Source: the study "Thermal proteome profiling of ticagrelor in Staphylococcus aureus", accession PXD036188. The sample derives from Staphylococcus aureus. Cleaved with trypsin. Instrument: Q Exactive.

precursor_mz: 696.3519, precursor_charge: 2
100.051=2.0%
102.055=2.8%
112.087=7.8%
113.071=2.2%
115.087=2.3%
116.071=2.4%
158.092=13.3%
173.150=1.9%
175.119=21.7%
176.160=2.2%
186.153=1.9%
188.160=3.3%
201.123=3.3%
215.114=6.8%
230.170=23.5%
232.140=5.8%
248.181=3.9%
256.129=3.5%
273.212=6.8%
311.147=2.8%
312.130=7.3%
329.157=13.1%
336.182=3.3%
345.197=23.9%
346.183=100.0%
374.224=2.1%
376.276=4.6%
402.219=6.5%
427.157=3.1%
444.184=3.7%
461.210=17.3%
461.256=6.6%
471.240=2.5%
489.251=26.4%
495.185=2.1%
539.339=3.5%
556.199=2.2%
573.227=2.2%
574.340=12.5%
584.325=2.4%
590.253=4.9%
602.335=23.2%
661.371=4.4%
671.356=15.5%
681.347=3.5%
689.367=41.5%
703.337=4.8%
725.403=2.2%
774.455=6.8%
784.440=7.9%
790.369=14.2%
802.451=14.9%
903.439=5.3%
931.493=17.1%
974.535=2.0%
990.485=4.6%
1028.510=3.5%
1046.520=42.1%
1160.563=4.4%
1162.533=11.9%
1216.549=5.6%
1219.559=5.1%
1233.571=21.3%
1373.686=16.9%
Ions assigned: 102.055 -> E immonium, 112.087 -> R-NH3 immonium, 158.092 -> y1-NH3, 175.119 -> y1, 201.123 -> internal-SI, 215.114 -> y2-NH3, 230.170 -> intact tag, 232.140 -> y2, 329.157 -> y3-NH3, 345.197 -> b1, 346.183 -> y3, 374.224 -> a2, 402.219 -> b2, 444.184 -> y4-NH3, 461.210 -> y4, 461.256 -> a3, 471.240 -> b3-H2O, 489.251 -> b3, 573.227 -> y5-NH3, 574.340 -> a4, 584.325 -> b4-H2O, 590.253 -> y5, 602.335 -> b4, 661.371 -> a5, 671.356 -> b5-H2O, 689.367 -> b5, 703.337 -> y6, 774.455 -> a6, 784.440 -> b6-H2O, 790.369 -> y7, 802.451 -> b6, 931.493 -> b7, 990.485 -> y9, 1028.510 -> b8-H2O, 1046.520 -> b8, 1160.563 -> b9
Rank 1: [TMT6plex]-DGSISIEDNGR
Reliability: almost certain, 99%
Mods: a TMT 6/10/11-plex tag on the N-terminus | Chemical formula: C53[13C]4H95N16[15N]O23 | Error: +0.1 ppm | Bonds covered: 10 of 10 | Precursor neutral mass: 1390.689 Da | Order not shown by the fragments: none